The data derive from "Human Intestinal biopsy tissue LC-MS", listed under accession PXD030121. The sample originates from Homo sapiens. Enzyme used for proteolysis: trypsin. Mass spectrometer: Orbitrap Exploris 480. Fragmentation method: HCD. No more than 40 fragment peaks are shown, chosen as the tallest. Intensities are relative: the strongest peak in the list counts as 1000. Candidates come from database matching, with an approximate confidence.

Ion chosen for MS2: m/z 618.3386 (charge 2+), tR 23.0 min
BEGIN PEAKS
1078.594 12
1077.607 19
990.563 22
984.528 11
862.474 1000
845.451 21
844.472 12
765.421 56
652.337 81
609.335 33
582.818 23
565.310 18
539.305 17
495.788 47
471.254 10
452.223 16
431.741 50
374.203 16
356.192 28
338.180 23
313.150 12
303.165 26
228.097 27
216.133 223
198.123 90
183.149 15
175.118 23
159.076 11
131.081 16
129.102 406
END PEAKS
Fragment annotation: 175.118 = y1 +R | 338.180 = y2 +Y | 452.223 = y3 +N | 565.310 = y4 +I | 652.337 = y5 +S | 765.421 = y6 +I | 862.474 = y7 +P | 431.741 = y7^2+ | 990.563 = y8 +K | 495.788 = y8^2+ | 1077.607 = y9 +S | 539.305 = y9^2+ | 582.818 = y10^2+ +S | 159.076 = b2 +AS | 374.203 = b4 +SK | 471.254 = b5 +P | 844.472 = y7-H2O | 845.451 = y7-NH3 | 228.097 = b3-H2O | 356.192 = b4-H2O | 131.081 = a2 | 609.335 = precursor-H2O^2+ | 198.123 = internal-SK-H2O | 216.133 = internal-SK | 303.165 = internal-SSK
Possible identities:
- ASSKPISINYR (almost certain)
PTMs: none; Formula: C54H90N16O17; Calculated mass: 1234.6670 Da; Intensity explained: 81%; Bonds covered: 10 of 10; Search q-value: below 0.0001; From protein: Fibronectin (FN1, P02751); Protein positions: 1620-1630; Organism: Homo sapiens; Measured neutral mass: 1234.663 Da